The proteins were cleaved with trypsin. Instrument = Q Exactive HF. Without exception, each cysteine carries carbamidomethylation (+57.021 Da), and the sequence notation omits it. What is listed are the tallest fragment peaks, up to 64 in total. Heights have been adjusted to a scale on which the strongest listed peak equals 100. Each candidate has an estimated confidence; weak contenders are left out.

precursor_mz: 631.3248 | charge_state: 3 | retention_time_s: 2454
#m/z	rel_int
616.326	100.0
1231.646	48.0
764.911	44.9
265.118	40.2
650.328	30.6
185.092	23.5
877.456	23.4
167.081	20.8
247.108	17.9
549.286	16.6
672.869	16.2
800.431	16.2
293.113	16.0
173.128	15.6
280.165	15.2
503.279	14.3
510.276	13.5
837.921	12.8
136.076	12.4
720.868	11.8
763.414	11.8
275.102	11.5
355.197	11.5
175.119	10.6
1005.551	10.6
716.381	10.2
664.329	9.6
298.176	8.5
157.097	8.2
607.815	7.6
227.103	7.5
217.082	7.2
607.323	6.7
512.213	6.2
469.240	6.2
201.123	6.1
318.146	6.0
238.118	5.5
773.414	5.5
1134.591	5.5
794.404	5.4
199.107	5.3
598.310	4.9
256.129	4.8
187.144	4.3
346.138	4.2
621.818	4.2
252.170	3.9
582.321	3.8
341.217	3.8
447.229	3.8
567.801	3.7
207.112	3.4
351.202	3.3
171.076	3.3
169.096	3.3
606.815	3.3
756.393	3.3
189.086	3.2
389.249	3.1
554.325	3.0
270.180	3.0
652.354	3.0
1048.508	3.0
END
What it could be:
  EYAPSIPEKNITCLTR, probability 99%
Mods: only the fixed ones | Bond coverage: 13 of 15 | Order not fixed by the main ion series: E1-Y2, L14-T15
Identified fragments:
y10++: 616.33
y10: 1231.65
y13++: 764.91
a2: 265.12
y5: 650.33
internal PS: 185.09
y7: 877.46
internal PS-H2O: 167.08
y4: 549.29
y11++: 672.87
y14++: 800.43
b2: 293.11
internal SI-CO: 173.13
internal PSI-H2O: 280.17
y8++: 503.28
y13+++: 510.28
imm. Y: 136.08
y6: 763.41
b2-H2O: 275.10
internal PEK: 355.20
y1: 175.12
y8: 1005.55
y12++: 716.38
internal PSI: 298.18
internal PS-CO: 157.10
y10-NH3++: 607.82
internal PE: 227.10
y10-H2O++: 607.32
internal PEKN: 469.24
internal SI: 201.12
internal APS-H2O: 238.12
y9: 1134.59
internal PE-CO: 199.11
internal APS: 256.13
b3-H2O: 346.14
b11++: 621.82
internal PEKNI: 582.32
y9++: 567.80
internal AP: 169.10
y13-NH3++: 756.39
y3: 389.25